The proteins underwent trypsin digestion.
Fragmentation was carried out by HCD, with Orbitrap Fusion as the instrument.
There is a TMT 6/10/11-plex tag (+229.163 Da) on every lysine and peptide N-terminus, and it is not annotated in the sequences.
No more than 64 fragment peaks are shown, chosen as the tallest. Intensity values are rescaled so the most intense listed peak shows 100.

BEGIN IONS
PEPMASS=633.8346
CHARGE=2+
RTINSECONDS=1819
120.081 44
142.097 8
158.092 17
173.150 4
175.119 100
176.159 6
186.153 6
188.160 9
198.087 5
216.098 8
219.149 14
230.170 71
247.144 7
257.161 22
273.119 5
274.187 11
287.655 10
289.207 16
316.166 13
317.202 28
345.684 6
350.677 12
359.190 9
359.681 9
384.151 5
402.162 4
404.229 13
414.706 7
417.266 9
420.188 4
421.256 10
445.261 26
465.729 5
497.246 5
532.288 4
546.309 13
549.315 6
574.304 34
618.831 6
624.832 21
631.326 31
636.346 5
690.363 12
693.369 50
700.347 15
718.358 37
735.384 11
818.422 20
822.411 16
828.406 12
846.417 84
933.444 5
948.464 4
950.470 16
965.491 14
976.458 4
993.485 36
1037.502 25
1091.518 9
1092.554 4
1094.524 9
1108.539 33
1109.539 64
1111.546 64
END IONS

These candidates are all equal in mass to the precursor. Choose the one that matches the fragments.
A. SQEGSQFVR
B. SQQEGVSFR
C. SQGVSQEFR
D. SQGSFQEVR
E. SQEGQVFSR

Which one? A, SQEGSQFVR.

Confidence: 99%
Annotated peaks:
imm F	120.081
y1-NH3+	158.092
y1+	175.119
int SQ-H2O	198.087
int SQ	216.098
int FV-CO	219.149
cleaved tag	230.170
int FV	247.144
y2-NH3+	257.161
int GSQ	273.119
y2+	274.187
a1+	289.207
b1+	317.202
int QEGS	402.162
y3-NH3+	404.229
a2+	417.266
int GSQF	420.188
y3+	421.256
b2+	445.261
y4-NH3+	532.288
a3+	546.309
y4+	549.315
b3+	574.304
precursor-H2O++	624.832
b4+	631.326
y5+	636.346
a5+	690.363
y6+	693.369
b5-H2O+	700.347
b5+	718.358
a6+	818.422
y7+	822.411
b6-H2O+	828.406
b6+	846.417
y8-NH3+	933.444
y8+	950.470
a7+	965.491
b7-NH3+	976.458
b7+	993.485
b8+	1092.554